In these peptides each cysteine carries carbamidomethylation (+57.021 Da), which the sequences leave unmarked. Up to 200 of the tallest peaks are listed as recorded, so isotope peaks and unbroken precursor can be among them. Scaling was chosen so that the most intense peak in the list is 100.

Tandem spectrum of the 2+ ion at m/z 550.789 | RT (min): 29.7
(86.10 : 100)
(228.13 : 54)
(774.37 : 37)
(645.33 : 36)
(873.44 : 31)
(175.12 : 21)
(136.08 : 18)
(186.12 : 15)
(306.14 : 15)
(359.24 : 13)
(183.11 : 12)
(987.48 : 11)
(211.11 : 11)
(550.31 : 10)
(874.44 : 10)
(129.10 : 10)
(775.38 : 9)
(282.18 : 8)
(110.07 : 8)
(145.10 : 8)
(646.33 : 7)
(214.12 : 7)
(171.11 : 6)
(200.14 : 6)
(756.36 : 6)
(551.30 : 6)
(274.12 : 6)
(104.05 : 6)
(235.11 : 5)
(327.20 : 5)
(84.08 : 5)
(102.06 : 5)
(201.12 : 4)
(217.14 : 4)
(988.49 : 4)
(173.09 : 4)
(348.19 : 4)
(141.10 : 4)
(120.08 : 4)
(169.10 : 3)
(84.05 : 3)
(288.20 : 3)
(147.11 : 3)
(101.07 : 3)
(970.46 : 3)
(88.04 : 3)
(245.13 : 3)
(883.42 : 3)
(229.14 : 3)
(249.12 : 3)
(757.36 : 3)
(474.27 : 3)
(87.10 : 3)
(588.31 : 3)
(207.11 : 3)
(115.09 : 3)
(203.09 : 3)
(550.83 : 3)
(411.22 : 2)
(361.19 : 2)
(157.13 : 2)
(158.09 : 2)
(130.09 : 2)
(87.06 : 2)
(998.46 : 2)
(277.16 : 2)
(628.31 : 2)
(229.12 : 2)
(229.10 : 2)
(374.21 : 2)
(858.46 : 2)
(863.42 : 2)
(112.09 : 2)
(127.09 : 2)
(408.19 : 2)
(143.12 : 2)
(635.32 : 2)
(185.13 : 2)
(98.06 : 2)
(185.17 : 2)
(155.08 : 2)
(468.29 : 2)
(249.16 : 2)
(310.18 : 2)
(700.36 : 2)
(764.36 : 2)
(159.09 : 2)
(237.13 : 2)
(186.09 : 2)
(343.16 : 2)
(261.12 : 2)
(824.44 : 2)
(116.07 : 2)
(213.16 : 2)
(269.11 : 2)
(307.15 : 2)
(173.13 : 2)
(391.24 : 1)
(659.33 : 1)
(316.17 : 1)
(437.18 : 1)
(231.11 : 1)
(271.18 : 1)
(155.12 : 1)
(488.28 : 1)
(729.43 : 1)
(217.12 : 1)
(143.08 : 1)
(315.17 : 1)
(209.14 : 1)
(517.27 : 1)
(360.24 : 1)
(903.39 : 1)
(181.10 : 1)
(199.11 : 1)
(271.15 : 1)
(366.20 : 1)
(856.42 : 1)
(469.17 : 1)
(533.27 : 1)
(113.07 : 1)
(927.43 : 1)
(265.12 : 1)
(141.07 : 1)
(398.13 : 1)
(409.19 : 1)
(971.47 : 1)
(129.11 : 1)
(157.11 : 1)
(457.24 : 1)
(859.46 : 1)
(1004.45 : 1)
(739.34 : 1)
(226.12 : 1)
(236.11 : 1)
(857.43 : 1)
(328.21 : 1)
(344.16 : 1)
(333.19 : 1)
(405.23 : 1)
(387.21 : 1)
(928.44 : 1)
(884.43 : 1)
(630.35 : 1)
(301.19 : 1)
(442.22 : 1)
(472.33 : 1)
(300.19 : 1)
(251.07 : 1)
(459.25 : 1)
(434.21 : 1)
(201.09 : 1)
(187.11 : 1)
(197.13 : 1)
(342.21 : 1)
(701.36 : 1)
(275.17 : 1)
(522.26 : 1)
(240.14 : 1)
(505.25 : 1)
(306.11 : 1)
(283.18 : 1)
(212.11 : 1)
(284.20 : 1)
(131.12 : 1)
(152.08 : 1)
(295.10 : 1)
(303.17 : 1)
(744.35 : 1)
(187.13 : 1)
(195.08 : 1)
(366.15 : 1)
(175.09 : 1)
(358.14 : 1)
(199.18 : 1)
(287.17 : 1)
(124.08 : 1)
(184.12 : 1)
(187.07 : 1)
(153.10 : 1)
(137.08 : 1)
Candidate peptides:
  INVEGNDALR (0.99)
Monoisotopic mass: 1099.5622 Da; Backbone bonds with an ion: 9 of 9; Species: Myxococcus xanthus; Neutral mass: 1099.563 Da; Order not shown by the fragments: none
Marked peaks: 84.05 = imm E-H2O; 86.10 = imm L/I; 87.06 = imm N; 87.10 = imm L/I M+1; 88.04 = imm D; 102.06 = imm E; 112.09 = imm R-NH3; 129.11 = imm R; 157.11 = y1-H2O; 157.13 = int. AL-CO; 158.09 = y1-NH3; 175.12 = y1; 185.13 = int. AL; 186.12 = int. NV-CO; 187.07 = int. EG; 187.13 = int. NV-CO M+1; 200.14 = a2; 201.12 = int. VE-CO; 211.11 = b2-NH3; 214.12 = int. NV; 228.13 = b2; 229.12 = int. VE; 229.14 = b2 M+1; 271.18 = y2-NH3; 288.20 = y2; 310.18 = b3-NH3; 327.20 = b3; 328.21 = b3 M+1; 342.21 = y3-NH3; 343.16 = int. NVE; 358.14 = int. GNDA; 359.24 = y3; 360.24 = y3 M+1; 457.24 = y4-NH3; 474.27 = y4; 588.31 = y5; 628.31 = y6-NH3; 645.33 = y6; 646.33 = y6 M+1; 756.36 = y7-H2O; 757.36 = y7-H2O M+1; 774.37 = y7; 775.38 = y7 M+1; 856.42 = y8-NH3; 873.44 = y8; 874.44 = y8 M+1; 970.46 = y9-NH3; 971.47 = y9-NH3 M+1; 987.48 = y9; 988.49 = y9 M+1

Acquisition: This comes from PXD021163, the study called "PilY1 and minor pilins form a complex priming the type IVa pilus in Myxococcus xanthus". The sample was prepared from Myxococcus xanthus DK 1622. Sample conditions: strain: DK1622 derivative. Proteolysis: trypsin. Measured on Q Exactive.